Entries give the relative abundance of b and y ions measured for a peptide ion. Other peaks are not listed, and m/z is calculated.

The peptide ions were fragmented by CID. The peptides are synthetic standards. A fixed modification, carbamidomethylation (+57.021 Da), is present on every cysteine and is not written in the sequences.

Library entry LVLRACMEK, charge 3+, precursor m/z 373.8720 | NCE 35
138.58 = 1 [y2^2+]
147.11 = 16 [y1]
204.10 = 3 [y3^2+]
213.16 = 290 [b2]
241.68 = 10 [b4^2+]
276.16 = 5 [y2]
277.19 = 27 [b5^2+]
319.64 = 1 [y5^2+]
326.24 = 8 [b3]
357.21 = 22 [b6^2+]
397.69 = 52 [y6^2+]
407.20 = 6 [y3]
422.73 = 3 [b7^2+]
454.23 = 1000 [y7^2+]
482.34 = 4 [b4]
487.25 = 14 [b8^2+]
503.76 = 320 [y8^2+]
553.38 = 2 [b5]
567.23 = 2 [y4]
638.26 = 5 [y5]
713.41 = 2 [b6]
794.36 = 1 [y6]
844.45 = 1 [b7]
907.45 = 1 [y7]

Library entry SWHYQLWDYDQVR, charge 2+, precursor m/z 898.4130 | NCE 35
274.12 = 21 [b2]
274.19 = 21 [y2]
398.19 = 20 [y6^2+]
402.25 = 134 [y3]
411.18 = 261 [b3]
491.22 = 6 [y7^2+]
501.24 = 18 [b7^2+]
517.27 = 86 [y4]
547.77 = 9 [y8^2+]
574.24 = 113 [b4]
640.28 = 52 [b9^2+]
680.34 = 384 [y5]
693.33 = 34 [y10^2+]
697.79 = 13 [b10^2+]
702.30 = 219 [b5]
761.82 = 1000 [b11^2+]
761.86 = 1000 [y11^2+]
795.36 = 363 [y6]
811.36 = 17 [b12^2+]
815.38 = 296 [b6]
854.90 = 80 [y12^2+]
981.44 = 575 [y7]
1001.46 = 167 [b7]
1094.53 = 370 [y8]
1116.49 = 193 [b8]
1222.59 = 263 [y9]
1279.55 = 56 [b9]
1385.65 = 349 [y10]
1394.58 = 75 [b10]
1522.64 = 46 [b11]
1522.71 = 46 [y11]
1621.71 = 44 [b12]

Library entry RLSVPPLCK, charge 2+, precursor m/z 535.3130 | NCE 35
259.14 = 2 [y4^2+]
270.19 = 17 [b2]
277.18 = 164 [b5^2+]
307.14 = 459 [y2]
325.70 = 127 [b6^2+]
357.20 = 58 [y6^2+]
357.22 = 58 [b3]
382.24 = 57 [b7^2+]
400.72 = 5 [y7^2+]
420.23 = 25 [y3]
456.29 = 865 [b4]
457.26 = 175 [y8^2+]
462.26 = 47 [b8^2+]
517.28 = 196 [y4]
553.35 = 97 [b5]
614.33 = 689 [y5]
650.40 = 24 [b6]
713.40 = 22 [y6]
763.48 = 1000 [b7]
800.43 = 27 [y7]
913.52 = 38 [y8]
923.51 = 303 [b8]

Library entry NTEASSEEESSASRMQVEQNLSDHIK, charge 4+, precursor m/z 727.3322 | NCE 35
216.10 = 20 [b2]
238.14 = 5 [y6^3+]
260.20 = 8 [y2]
276.15 = 2 [y7^3+]
300.16 = 5 [y5^2+]
345.14 = 13 [b3]
361.85 = 2 [y9^3+]
394.88 = 3 [y10^3+]
397.26 = 9 [y3]
413.72 = 6 [y7^2+]
416.18 = 13 [b4]
477.75 = 11 [y8^2+]
481.24 = 2 [y12^3+]
503.21 = 6 [b5]
512.28 = 7 [y4]
533.28 = 10 [y13^3+]
542.28 = 11 [y9^2+]
562.29 = 10 [y14^3+]
590.24 = 11 [b6]
591.81 = 8 [y10^2+]
599.31 = 51 [y5]
614.98 = 12 [y16^3+]
643.99 = 48 [y17^3+]
655.84 = 20 [y11^2+]
687.00 = 30 [y18^3+]
712.40 = 47 [y6]
721.36 = 1 [y12^2+]
730.01 = 3 [y19^3+]
733.31 = 2 [b14^2+]
773.03 = 39 [y20^3+]
798.83 = 7 [b15^2+]
799.41 = 13 [y13^2+]
802.04 = 122 [y21^3+]
826.44 = 36 [y7]
831.05 = 353 [y22^3+]
842.93 = 40 [y14^2+]
848.33 = 6 [b8]
854.73 = 714 [y23^3+]
862.86 = 9 [b16^2+]
878.44 = 39 [y15^2+]
883.04 = 40 [b24^3+]
897.74 = 1000 [y24^3+]
912.39 = 11 [b17^2+]
920.74 = 9 [b25^3+]
921.96 = 48 [y16^2+]
931.43 = 35 [y25^3+]
954.50 = 22 [y8]
965.48 = 60 [y17^2+]
976.91 = 19 [b18^2+]
977.37 = 19 [b9]
1030.00 = 24 [y18^2+]
1064.40 = 4 [b10]
1083.54 = 18 [y9]
1094.52 = 5 [y19^2+]
1151.43 = 2 [b11]
1154.50 = 1 [b21^2+]
1182.61 = 7 [y10]
1202.56 = 7 [y21^2+]
1222.47 = 1 [b12]
1255.53 = 1 [b23^2+]
1309.50 = 1 [b13]
1310.67 = 2 [y11]
1380.60 = 1 [b25^2+]
1465.60 = 1 [b14]

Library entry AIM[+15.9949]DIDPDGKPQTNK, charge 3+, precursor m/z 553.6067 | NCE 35
185.13 = 28 [b2]
261.16 = 2 [y2]
294.16 = 5 [y5^2+]
332.16 = 28 [b3]
358.21 = 1 [y6^2+]
362.20 = 2 [y3]
386.72 = 53 [y7^2+]
444.23 = 11 [y8^2+]
447.19 = 29 [b4]
490.26 = 1 [y4]
492.76 = 575 [y9^2+]
536.75 = 5 [b10^2+]
560.27 = 24 [b5]
585.28 = 1 [b11^2+]
587.31 = 44 [y5]
606.81 = 56 [y11^2+]
664.33 = 296 [y12^2+]
675.30 = 100 [b6]
699.83 = 3 [b13^2+]
715.41 = 3 [y6]
737.85 = 1000 [y13^2+]
756.85 = 4 [b14^2+]
772.35 = 14 [b7]
772.43 = 14 [y7]
794.39 = 2 [y14^2+]
887.38 = 11 [b8]
887.46 = 11 [y8]
944.40 = 2 [b9]
984.51 = 18 [y9]
1072.50 = 1 [b10]
1099.54 = 2 [y10]
1169.55 = 1 [b11]
1212.62 = 1 [y11]

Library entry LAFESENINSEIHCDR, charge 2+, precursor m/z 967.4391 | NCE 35
290.15 = 22 [y2]
332.20 = 15 [b3]
450.18 = 230 [y3]
461.24 = 33 [b4]
548.27 = 18 [b5]
572.26 = 13 [y9^2+]
587.24 = 673 [y4]
629.29 = 25 [y10^2+]
677.31 = 38 [b6]
693.81 = 15 [y11^2+]
700.32 = 368 [y5]
737.32 = 228 [y12^2+]
742.85 = 13 [b13^2+]
791.36 = 107 [b7]
801.84 = 123 [y13^2+]
829.36 = 201 [y6]
875.38 = 508 [y14^2+]
880.38 = 14 [b15^2+]
904.44 = 220 [b8]
916.39 = 396 [y7]
1018.48 = 41 [b9]
1030.44 = 1000 [y8]
1105.52 = 35 [b10]
1143.52 = 271 [y9]
1234.56 = 83 [b11]
1257.56 = 406 [y10]
1347.64 = 119 [b12]
1386.61 = 143 [y11]
1473.64 = 235 [y12]
1484.70 = 222 [b13]
1602.68 = 40 [y13]
1644.73 = 48 [b14]
1749.75 = 13 [y14]
1759.76 = 101 [b15]
1820.79 = 1 [y15]

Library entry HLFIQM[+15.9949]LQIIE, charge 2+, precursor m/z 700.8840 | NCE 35
251.15 = 2 [b2]
261.14 = 67 [y2]
374.23 = 15 [y3]
393.70 = 10 [b6^2+]
398.22 = 8 [b3]
450.24 = 5 [b7^2+]
502.29 = 20 [y4]
511.30 = 22 [b4]
514.27 = 44 [b8^2+]
570.82 = 640 [b9^2+]
615.37 = 19 [y5]
627.36 = 1000 [b10^2+]
639.36 = 31 [b5]
762.41 = 16 [y6]
786.40 = 14 [b6]
890.47 = 44 [y7]
899.48 = 47 [b7]
1003.55 = 8 [y8]
1027.54 = 106 [b8]
1140.62 = 281 [b9]
1150.62 = 2 [y9]
1253.71 = 19 [b10]

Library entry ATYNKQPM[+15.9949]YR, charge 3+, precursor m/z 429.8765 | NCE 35
173.09 = 115 [b2]
175.12 = 9 [y1]
243.11 = 4 [y3^2+]
291.64 = 114 [y4^2+]
336.16 = 21 [b3]
338.18 = 14 [y2]
353.68 = 22 [b6^2+]
355.67 = 3 [y5^2+]
419.72 = 83 [y6^2+]
450.20 = 11 [b4]
475.72 = 6 [b8^2+]
476.74 = 224 [y7^2+]
485.22 = 4 [y3]
558.27 = 1000 [y8^2+]
578.29 = 23 [b5]
582.27 = 84 [y4]
608.79 = 68 [y9^2+]
706.35 = 21 [b6]
710.33 = 10 [y5]
803.40 = 1 [b7]
838.42 = 1 [y6]

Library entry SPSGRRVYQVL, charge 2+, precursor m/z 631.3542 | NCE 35
185.09 = 39 [b2]
231.17 = 136 [y2]
243.13 = 77 [b5^2+]
272.12 = 21 [b3]
321.18 = 165 [b6^2+]
329.15 = 8 [b4]
359.23 = 42 [y3]
389.23 = 167 [y6^2+]
452.24 = 589 [b8^2+]
467.29 = 67 [y7^2+]
485.25 = 295 [b5]
495.80 = 162 [y8^2+]
516.27 = 1000 [b9^2+]
522.29 = 222 [y4]
539.31 = 313 [y9^2+]
565.81 = 837 [b10^2+]
587.84 = 222 [y10^2+]
621.36 = 5 [y5]
641.35 = 86 [b6]
740.42 = 65 [b7]
777.46 = 254 [y6]
903.48 = 42 [b8]
933.56 = 21 [y7]
990.58 = 35 [y8]
1031.54 = 28 [b9]
1077.62 = 28 [y9]
1130.61 = 7 [b10]

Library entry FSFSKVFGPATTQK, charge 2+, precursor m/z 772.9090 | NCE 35
235.11 = 32 [b2]
275.17 = 17 [y2]
376.22 = 64 [y3]
382.18 = 15 [b3]
422.22 = 3 [b7^2+]
425.23 = 5 [y8^2+]
469.21 = 94 [b4]
477.27 = 72 [y4]
499.26 = 14 [b9^2+]
538.81 = 34 [y10^2+]
548.30 = 13 [y5]
582.32 = 55 [y11^2+]
585.30 = 7 [b11^2+]
597.30 = 133 [b5]
645.36 = 328 [y6]
655.86 = 120 [y12^2+]
696.37 = 427 [b6]
699.37 = 115 [y13^2+]
699.86 = 115 [b13^2+]
702.38 = 692 [y7]
843.44 = 324 [b7]
849.45 = 1000 [y8]
900.46 = 141 [b8]
948.51 = 716 [y9]
997.51 = 7 [b9]
1068.55 = 60 [b10]
1076.61 = 124 [y10]
1163.64 = 91 [y11]
1169.60 = 59 [b11]
1270.65 = 40 [b12]
1310.71 = 17 [y12]
1397.74 = 3 [y13]
1398.71 = 49 [b13]

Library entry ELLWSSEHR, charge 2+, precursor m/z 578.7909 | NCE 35
175.12 = 33 [y1]
243.13 = 231 [b2]
308.15 = 4 [y5^2+]
312.18 = 159 [y2]
356.22 = 162 [b3]
401.19 = 177 [y6^2+]
441.22 = 79 [y3]
457.73 = 589 [y7^2+]
491.74 = 3 [b8^2+]
514.27 = 174 [y8^2+]
528.25 = 285 [y4]
542.30 = 121 [b4]
615.28 = 1000 [y5]
629.33 = 35 [b5]
716.36 = 6 [b6]
801.36 = 910 [y6]
845.40 = 73 [b7]
914.45 = 239 [y7]
982.46 = 57 [b8]
1027.53 = 2 [y8]

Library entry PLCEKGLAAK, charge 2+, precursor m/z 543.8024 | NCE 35
211.14 = 172 [b2]
218.15 = 42 [y2]
230.15 = 1 [y5^2+]
289.19 = 38 [y3]
294.20 = 6 [y6^2+]
314.66 = 7 [b5^2+]
343.17 = 21 [b6^2+]
358.72 = 60 [y7^2+]
371.17 = 104 [b3]
399.71 = 17 [b7^2+]
402.27 = 24 [y4]
435.23 = 21 [b8^2+]
438.73 = 1000 [y8^2+]
459.29 = 156 [y5]
495.28 = 298 [y9^2+]
500.22 = 186 [b4]
587.39 = 126 [y6]
628.31 = 84 [b5]
685.33 = 28 [b6]
716.43 = 195 [y7]
798.42 = 76 [b7]
869.45 = 122 [b8]
876.46 = 629 [y8]
940.49 = 182 [b9]
989.54 = 70 [y9]

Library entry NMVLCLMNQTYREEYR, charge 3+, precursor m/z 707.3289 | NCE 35
234.12 = 1 [y3^2+]
246.09 = 74 [b2]
338.18 = 15 [y2]
345.16 = 158 [b3]
458.22 = 72 [y6^2+]
458.24 = 72 [b4]
467.22 = 8 [y3]
508.74 = 21 [y7^2+]
572.77 = 67 [y8^2+]
596.27 = 8 [y4]
618.27 = 18 [b5]
629.79 = 93 [y9^2+]
695.31 = 141 [y10^2+]
731.36 = 49 [b6]
751.86 = 95 [y11^2+]
752.37 = 95 [y5]
762.86 = 2 [b12^2+]
827.38 = 9 [b13^2+]
831.87 = 372 [y12^2+]
862.40 = 16 [b7]
888.41 = 1000 [y13^2+]
891.90 = 19 [b14^2+]
915.43 = 3 [y6]
973.43 = 1 [b15^2+]
1003.47 = 6 [y15^2+]
1104.50 = 9 [b9]
1144.54 = 2 [y8]
1205.55 = 7 [b10]
1258.58 = 1 [y9]

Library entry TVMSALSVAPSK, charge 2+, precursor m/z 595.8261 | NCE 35
201.12 = 176 [b2]
234.14 = 35 [y2]
331.20 = 1000 [y3]
332.16 = 142 [b3]
351.21 = 1 [y7^2+]
402.23 = 947 [y4]
419.20 = 41 [b4]
430.25 = 6 [y9^2+]
490.23 = 134 [b5]
495.77 = 315 [y10^2+]
501.30 = 273 [y5]
545.30 = 21 [y11^2+]
588.34 = 379 [y6]
603.32 = 48 [b6]
690.35 = 113 [b7]
701.42 = 407 [y7]
772.46 = 250 [y8]
789.42 = 250 [b8]
859.49 = 272 [y9]
860.45 = 576 [b9]
957.51 = 5 [b10]
990.53 = 786 [y10]
1044.54 = 63 [b11]
1089.60 = 3 [y11]